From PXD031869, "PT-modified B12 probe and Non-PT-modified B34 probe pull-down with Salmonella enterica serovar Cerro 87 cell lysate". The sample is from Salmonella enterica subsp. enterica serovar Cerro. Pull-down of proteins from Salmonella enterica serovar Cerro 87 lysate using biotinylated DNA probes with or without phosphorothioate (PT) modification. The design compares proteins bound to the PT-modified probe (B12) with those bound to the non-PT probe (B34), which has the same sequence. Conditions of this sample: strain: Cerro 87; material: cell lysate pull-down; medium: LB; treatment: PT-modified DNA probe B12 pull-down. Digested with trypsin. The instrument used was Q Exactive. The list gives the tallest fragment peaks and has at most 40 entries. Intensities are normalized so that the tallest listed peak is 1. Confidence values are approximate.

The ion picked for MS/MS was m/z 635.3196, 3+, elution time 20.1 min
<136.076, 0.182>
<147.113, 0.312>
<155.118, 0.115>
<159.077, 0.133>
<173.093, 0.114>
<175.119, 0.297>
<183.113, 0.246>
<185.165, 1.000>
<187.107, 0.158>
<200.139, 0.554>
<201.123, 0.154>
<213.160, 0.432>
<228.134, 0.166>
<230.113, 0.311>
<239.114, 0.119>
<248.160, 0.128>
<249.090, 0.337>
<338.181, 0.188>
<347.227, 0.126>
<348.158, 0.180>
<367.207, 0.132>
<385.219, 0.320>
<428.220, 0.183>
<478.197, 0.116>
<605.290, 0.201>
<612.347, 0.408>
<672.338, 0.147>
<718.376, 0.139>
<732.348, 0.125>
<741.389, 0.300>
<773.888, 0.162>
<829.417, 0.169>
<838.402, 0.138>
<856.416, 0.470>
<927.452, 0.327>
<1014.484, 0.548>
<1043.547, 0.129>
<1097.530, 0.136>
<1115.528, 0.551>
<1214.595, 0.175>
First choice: VLTQTM[Oxidation]VTSADEGGLHTK 99%
Elemental formula: C79H134N22O30S | Theoretical neutral mass: 1902.9357 Da | Error: +0.7 ppm | Bond coverage: 11 of 17 | Measured neutral mass: 1902.937 Da | Order not fixed by the main ion series: V1-L2, T3-M6, G13-L15
Fragment matches:
* 147.113 = y1
* 159.077 = int. SA
* 183.113 = int. VT-H2O
* 185.165 = a2
* 201.123 = int. VT
* 213.160 = b2
* 228.134 = int. GGL
* 230.113 = int. TQ
* 239.114 = int. HT
* 248.160 = y2
* 249.090 = int. TM[Oxidation]
* 348.158 = int. TM[Oxidation]V
* 367.207 = y3-H2O
* 385.219 = y3
* 478.197 = int. TQTM[Oxidation]
* 612.347 = y6
* 672.338 = b6-H2O
* 741.389 = y7
* 838.402 = y8-H2O
* 856.416 = y8
* 927.452 = y9
* 1014.484 = y10
* 1097.530 = y11-H2O
* 1115.528 = y11
* 1214.595 = y12